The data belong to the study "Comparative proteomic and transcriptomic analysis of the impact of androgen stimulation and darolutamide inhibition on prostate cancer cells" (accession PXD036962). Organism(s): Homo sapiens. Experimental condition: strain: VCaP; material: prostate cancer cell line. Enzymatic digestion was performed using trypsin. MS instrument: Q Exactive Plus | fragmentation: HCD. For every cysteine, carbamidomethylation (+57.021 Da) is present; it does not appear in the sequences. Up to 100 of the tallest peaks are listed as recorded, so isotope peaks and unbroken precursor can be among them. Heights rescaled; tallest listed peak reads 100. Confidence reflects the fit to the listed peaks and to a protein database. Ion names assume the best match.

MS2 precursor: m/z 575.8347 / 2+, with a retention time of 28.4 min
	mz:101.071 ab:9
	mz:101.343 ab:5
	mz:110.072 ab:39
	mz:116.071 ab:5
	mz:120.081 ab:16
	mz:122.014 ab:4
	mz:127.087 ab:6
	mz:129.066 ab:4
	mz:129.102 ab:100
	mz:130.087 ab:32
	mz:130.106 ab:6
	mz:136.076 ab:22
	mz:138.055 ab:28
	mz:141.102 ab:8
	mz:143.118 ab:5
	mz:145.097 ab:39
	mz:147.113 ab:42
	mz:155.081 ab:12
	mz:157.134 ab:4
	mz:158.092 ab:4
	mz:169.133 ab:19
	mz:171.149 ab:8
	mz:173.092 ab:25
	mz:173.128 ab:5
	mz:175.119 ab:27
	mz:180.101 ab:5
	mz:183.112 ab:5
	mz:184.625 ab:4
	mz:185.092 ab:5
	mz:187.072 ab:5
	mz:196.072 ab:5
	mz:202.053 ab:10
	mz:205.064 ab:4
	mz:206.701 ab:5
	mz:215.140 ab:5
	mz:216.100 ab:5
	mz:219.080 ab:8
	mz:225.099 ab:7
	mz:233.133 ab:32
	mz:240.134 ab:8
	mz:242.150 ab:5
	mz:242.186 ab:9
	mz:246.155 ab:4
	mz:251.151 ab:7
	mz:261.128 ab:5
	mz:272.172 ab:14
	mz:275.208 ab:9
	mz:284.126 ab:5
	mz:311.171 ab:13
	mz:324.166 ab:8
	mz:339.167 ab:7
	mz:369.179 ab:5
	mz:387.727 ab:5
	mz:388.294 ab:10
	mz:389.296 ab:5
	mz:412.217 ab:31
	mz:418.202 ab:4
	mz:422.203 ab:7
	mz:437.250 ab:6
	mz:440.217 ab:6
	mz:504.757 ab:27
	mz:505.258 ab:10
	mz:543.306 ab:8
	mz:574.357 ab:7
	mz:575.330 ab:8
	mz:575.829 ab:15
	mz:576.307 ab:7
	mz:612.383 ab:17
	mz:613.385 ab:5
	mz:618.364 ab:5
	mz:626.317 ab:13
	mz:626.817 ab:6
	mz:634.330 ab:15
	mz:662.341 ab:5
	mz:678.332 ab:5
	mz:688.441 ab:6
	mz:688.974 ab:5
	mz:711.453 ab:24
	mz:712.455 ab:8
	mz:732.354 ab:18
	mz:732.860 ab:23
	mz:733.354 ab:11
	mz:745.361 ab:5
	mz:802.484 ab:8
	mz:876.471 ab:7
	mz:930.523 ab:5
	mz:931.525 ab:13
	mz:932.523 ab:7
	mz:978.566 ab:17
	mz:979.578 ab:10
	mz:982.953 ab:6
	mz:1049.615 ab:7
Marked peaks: 147.11 y1 +K; 275.21 y2 +K; 388.29 y3 +L; 612.38 y5 +SH; 711.45 y6 +V; 978.57 y9 +D(-18.01)GI; 1049.62 y10 +A; 173.09 b2 +TA; 440.22 b5 +D(-18.01)GI; 626.32 b7 +VS; 876.47 b9 +HL; 129.10 y1-H2O; 130.09 y1-NH3; 155.08 b2-H2O; 422.20 b5-H2O; 745.36 b8-H2O; 145.10 a2; 412.22 a5; 324.17 internal VSH; 339.17 internal AD(-18.01)GI; 437.25 internal IVSH; 110.07 imm H; 130.11 y1-H2O isotope; 389.30 y3 isotope; 613.39 y5 isotope; 712.46 y6 isotope; 979.58 y9 isotope
Assignment: TAD(-18.01)GIVSHLKK
Chance of being right: 0.85
Mods: dehydration on D3
Taxon: Homo sapiens
Measured neutral mass: 1149.655 Da